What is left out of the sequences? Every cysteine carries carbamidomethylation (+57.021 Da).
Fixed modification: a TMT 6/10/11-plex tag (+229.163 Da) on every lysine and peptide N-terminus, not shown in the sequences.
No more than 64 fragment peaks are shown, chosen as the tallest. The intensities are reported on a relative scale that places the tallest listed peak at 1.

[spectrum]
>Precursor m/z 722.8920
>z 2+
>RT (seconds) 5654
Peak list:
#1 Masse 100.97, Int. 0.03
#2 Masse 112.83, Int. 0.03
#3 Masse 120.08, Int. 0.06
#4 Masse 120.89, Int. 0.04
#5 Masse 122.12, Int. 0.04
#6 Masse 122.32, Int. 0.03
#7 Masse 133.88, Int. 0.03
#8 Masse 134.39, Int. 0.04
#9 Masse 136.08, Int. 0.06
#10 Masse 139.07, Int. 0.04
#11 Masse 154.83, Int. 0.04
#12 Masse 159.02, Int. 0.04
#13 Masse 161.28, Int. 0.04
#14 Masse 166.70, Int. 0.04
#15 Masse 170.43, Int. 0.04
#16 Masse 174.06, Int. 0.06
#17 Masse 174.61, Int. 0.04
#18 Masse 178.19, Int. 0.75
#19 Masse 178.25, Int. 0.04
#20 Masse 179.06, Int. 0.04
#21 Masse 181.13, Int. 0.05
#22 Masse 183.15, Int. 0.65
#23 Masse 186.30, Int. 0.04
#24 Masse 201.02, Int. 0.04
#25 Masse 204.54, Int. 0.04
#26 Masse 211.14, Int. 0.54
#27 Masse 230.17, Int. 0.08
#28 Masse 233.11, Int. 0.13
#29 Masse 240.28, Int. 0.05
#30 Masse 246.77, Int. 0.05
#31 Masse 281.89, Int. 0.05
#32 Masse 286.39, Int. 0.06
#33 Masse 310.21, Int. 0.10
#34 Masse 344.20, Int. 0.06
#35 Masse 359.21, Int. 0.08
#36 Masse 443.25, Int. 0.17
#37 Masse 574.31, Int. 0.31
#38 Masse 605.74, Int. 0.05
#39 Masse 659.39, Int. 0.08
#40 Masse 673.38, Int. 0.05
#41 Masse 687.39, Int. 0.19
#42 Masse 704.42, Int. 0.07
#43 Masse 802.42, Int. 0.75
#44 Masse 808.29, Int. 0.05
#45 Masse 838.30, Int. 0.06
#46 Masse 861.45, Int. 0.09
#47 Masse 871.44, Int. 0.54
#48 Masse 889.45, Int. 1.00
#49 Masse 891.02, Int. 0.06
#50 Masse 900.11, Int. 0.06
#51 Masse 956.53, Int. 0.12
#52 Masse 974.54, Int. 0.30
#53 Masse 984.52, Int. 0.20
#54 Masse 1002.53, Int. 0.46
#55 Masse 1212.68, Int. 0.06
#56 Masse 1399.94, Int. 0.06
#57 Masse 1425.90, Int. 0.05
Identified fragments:
183.15: internal LP-28
211.14: internal LP
230.17: whole tag
233.11: y2
310.21: internal PLV
359.21: b1
443.25: y4
574.31: b3
659.39: a4
687.39: b4
802.42: b5
861.45: a6
871.44: b6-18
889.45: b6
974.54: a7
984.52: b7-18
1002.53: b7
1212.68: b9
Proposed peptide: ETNLDSLPLVD
Estimated probability: 99%
Elemental formula: C60[13C]4H106N13[15N]O23
Theoretical neutral mass: 1443.7660 Da
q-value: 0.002
Source protein: Vimentin (VIM, P08670)
Residues: 425-435
Observed mass: 1443.769 Da

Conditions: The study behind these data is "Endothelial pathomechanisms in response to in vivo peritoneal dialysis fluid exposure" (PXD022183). Sample origin: Homo sapiens. Proteolytic enzyme: trypsin. Spectra from Q Exactive, fragmentation method HCD.